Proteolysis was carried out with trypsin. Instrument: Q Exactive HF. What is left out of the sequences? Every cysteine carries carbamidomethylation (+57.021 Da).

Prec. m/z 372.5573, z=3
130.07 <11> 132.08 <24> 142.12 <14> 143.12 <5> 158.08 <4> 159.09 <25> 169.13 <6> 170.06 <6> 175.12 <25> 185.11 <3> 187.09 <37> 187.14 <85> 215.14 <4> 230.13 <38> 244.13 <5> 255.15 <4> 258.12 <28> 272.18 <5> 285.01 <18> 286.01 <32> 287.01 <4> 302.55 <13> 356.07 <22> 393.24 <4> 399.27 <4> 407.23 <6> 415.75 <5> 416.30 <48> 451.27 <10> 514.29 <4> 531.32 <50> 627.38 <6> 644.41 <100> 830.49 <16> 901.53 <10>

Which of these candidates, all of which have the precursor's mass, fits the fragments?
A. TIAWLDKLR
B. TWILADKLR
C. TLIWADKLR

Final answer: A, TIAWLDKLR. The b and y ion matches total 9 for A, 4 for B and 7 for C.

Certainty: near certain
Interpreted peaks:
159.09 → imm. W
175.12 → y1
187.14 → a2
215.14 → b2
230.13 → internal AW-CO
244.13 → internal DK
258.12 → internal AW
399.27 → y3-NH3
407.23 → y6-NH3(2+)
415.75 → y6(2+)
416.30 → y3
451.27 → y7(2+)
514.29 → y4-NH3
531.32 → y4
627.38 → y5-NH3
644.41 → y5
830.49 → y6
901.53 → y7